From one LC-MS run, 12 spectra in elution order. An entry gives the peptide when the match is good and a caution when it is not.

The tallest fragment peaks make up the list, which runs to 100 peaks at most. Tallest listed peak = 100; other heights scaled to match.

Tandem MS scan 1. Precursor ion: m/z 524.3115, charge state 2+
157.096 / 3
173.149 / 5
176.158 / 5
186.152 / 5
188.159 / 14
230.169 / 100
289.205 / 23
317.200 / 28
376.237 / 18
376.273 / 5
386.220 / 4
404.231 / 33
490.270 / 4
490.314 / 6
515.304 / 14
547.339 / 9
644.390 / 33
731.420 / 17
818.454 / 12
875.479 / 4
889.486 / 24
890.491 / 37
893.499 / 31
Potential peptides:
1. [TMT6plex]-SSGPGGK[TMT6plex] (0.55)
Explained peaks:
230.169,tag ion
644.390,y5
404.231,b2
317.200,b1
289.205,a1
376.237,a2
731.420,y6
515.304,precursor-H2O^2+
490.314,y3
376.273,y1
386.220,b2-H2O

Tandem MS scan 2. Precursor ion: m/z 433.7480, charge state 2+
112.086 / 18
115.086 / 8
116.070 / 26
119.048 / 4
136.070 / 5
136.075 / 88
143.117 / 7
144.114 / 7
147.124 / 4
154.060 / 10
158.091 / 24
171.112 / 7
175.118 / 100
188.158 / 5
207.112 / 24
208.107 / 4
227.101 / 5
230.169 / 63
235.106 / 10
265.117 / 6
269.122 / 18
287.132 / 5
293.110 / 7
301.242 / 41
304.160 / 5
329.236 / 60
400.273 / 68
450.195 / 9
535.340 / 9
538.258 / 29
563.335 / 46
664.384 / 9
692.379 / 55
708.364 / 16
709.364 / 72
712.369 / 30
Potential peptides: no confident match

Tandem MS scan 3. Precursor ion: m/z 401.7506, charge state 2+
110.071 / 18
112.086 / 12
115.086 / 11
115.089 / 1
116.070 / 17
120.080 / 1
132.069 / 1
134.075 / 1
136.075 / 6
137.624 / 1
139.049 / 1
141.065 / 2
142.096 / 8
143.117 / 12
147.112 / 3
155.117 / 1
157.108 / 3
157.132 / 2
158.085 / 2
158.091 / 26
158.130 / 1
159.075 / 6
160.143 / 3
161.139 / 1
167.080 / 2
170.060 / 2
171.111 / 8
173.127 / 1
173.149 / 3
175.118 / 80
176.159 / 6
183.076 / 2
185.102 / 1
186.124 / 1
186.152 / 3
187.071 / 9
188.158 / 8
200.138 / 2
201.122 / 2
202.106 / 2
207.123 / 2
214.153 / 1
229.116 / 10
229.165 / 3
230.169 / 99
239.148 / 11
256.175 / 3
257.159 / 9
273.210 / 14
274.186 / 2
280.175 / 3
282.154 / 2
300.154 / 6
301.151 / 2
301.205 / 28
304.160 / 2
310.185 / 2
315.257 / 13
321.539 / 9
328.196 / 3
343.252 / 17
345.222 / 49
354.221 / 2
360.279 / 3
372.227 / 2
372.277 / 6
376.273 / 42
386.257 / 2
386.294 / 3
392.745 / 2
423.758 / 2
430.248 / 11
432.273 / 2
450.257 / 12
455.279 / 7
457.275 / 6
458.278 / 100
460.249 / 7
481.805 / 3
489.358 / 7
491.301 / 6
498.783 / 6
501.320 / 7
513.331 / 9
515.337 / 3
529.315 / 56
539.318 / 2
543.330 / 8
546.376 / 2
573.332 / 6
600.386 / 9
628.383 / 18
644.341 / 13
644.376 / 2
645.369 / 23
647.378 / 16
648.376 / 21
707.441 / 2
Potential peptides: no reliable match

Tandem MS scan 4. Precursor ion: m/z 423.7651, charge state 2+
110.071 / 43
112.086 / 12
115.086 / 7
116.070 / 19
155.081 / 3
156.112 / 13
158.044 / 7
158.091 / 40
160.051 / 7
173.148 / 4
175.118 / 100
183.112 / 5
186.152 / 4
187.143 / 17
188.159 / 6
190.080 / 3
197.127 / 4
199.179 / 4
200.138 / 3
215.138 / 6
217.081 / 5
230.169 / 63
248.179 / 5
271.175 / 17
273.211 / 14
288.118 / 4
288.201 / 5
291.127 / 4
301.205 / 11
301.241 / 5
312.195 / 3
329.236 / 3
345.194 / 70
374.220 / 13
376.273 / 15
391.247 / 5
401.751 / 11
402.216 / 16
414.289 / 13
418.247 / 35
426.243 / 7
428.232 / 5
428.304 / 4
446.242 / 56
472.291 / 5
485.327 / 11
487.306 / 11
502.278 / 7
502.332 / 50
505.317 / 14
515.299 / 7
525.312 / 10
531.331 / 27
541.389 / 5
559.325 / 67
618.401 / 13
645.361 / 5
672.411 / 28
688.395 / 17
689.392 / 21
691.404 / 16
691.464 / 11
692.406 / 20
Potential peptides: no reliable match

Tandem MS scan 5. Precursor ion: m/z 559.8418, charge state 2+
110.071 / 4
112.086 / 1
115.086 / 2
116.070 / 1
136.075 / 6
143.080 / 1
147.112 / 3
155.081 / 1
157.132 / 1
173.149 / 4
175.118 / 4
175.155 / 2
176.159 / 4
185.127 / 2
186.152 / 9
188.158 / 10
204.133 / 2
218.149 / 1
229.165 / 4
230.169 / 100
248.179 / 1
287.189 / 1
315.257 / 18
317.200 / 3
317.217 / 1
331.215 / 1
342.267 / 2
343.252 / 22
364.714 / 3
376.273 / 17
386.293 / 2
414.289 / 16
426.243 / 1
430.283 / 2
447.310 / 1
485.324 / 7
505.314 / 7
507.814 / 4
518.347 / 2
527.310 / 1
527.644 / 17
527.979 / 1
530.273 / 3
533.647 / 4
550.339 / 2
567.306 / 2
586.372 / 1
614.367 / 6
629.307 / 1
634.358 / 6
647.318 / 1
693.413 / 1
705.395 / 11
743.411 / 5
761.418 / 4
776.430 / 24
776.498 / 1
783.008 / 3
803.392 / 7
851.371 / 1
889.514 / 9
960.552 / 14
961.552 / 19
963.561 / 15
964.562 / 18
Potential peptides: unidentified

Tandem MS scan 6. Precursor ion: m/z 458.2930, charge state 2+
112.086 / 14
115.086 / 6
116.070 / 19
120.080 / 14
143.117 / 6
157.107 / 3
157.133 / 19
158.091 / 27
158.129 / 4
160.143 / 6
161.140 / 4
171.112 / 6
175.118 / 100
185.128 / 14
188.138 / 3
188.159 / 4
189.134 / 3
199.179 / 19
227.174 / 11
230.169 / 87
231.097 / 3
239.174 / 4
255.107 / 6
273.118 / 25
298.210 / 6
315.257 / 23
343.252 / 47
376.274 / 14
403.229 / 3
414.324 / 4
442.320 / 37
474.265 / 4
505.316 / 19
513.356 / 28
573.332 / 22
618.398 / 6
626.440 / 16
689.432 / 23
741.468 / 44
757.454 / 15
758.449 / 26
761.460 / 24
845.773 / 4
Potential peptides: none found

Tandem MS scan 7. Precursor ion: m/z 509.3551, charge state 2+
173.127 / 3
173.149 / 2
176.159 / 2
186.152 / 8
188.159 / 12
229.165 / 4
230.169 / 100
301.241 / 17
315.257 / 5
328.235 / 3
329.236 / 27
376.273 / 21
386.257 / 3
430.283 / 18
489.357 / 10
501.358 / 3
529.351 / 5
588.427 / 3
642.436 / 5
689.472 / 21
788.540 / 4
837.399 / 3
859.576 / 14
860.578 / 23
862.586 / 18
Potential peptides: not identified

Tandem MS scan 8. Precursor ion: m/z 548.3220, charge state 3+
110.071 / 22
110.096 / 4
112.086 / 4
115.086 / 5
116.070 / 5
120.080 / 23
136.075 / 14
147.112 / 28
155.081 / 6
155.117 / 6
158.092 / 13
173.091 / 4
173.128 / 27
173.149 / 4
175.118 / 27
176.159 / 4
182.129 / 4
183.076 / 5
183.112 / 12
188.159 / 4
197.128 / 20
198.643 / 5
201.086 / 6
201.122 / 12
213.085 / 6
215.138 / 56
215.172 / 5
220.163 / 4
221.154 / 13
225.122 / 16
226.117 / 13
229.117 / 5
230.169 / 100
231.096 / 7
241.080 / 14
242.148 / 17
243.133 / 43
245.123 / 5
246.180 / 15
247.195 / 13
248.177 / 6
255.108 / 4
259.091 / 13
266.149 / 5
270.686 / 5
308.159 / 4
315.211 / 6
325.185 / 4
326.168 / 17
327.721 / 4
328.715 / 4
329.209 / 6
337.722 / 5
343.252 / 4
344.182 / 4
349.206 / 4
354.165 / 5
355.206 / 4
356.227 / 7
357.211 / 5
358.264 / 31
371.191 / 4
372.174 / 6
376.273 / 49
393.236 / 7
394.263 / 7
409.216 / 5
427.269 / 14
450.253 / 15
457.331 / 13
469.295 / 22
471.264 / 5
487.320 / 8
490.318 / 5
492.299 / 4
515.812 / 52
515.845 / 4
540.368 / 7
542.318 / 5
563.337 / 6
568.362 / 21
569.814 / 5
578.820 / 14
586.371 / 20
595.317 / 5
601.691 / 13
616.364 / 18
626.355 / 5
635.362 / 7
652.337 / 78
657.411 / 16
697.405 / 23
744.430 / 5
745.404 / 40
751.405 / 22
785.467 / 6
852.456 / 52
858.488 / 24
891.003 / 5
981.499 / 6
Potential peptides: no reliable match

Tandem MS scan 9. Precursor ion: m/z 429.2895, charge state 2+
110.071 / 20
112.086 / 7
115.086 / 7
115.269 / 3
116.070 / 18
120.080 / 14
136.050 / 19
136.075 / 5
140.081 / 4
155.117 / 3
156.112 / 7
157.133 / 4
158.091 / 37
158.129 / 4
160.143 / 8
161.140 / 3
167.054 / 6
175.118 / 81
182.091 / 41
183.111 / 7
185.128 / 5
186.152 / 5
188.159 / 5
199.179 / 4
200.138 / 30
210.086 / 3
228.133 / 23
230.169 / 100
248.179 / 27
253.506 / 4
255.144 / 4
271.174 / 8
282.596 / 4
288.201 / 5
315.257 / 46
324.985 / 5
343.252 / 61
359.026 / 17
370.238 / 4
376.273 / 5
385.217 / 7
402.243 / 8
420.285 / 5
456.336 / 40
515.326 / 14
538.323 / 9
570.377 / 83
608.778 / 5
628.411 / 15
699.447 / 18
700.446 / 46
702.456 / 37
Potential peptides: none found

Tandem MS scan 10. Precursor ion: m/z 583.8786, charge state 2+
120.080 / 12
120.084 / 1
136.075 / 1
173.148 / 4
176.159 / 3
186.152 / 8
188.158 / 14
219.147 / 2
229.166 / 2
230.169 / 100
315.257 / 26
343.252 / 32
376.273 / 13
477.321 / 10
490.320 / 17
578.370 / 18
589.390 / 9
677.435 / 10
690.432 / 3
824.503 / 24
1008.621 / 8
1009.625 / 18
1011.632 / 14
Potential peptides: unknown

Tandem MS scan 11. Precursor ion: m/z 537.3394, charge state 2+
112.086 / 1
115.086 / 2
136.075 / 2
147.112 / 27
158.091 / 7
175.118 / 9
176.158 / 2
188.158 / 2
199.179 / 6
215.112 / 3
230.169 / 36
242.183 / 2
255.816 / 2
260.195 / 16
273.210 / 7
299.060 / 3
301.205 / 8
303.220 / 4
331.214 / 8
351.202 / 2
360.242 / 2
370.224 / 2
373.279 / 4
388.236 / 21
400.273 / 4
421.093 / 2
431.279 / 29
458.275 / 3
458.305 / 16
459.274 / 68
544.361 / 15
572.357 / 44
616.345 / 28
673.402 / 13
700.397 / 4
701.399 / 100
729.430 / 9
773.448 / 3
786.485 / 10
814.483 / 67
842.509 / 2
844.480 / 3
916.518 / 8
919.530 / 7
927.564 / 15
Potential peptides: no reliable match

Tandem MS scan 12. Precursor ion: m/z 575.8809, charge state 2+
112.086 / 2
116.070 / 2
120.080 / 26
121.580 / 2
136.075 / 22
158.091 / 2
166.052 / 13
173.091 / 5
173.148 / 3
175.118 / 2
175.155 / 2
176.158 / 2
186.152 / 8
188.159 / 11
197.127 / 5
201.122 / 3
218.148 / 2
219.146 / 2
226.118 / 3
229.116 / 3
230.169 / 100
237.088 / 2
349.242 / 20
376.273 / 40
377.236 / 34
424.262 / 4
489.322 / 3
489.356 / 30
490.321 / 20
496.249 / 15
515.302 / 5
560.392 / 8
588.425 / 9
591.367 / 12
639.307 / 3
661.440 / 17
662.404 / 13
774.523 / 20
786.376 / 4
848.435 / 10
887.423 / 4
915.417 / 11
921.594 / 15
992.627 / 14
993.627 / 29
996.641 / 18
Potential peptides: not identified

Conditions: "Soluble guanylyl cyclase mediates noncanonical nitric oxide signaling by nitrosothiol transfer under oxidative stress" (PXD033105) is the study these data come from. The study covers Mus musculus and Rattus norvegicus. Protein digestion was performed with trypsin. Instrument of acquisition: Q Exactive HF.